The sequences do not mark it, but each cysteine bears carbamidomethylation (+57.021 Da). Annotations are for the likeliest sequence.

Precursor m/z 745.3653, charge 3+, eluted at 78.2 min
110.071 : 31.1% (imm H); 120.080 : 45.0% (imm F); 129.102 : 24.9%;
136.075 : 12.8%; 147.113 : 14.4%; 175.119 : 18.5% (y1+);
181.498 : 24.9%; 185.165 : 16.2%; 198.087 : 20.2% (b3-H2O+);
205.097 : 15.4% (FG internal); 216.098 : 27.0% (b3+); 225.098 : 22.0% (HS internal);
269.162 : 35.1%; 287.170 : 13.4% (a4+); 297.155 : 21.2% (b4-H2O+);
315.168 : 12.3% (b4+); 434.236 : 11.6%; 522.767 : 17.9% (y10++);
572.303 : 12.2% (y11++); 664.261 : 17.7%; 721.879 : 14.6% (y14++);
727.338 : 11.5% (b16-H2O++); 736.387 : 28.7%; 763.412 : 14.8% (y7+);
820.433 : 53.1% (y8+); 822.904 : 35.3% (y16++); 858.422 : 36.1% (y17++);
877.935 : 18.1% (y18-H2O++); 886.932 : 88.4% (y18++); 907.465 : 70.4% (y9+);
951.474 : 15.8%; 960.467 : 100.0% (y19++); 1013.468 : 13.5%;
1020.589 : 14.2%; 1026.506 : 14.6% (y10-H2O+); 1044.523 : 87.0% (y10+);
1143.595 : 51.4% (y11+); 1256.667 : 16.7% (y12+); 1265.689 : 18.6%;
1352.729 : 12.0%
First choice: AGSVFGASDADIVHSGPSFSGLR, 99%
PTMs: none; Calculated monoisotopic mass: 2233.0764 Da; Mass error: -1.0 ppm; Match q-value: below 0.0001; Species: Toxoplasma gondii; Measured neutral mass: 2233.074 Da

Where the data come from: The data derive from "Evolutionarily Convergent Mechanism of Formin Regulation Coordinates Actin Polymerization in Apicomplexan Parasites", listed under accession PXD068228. Source organism: Toxoplasma gondii ME49. Recorded for this sample: strain: ME49; extract: in-gel tryptic digest. enzyme=trypsin. Measured on Orbitrap Eclipse.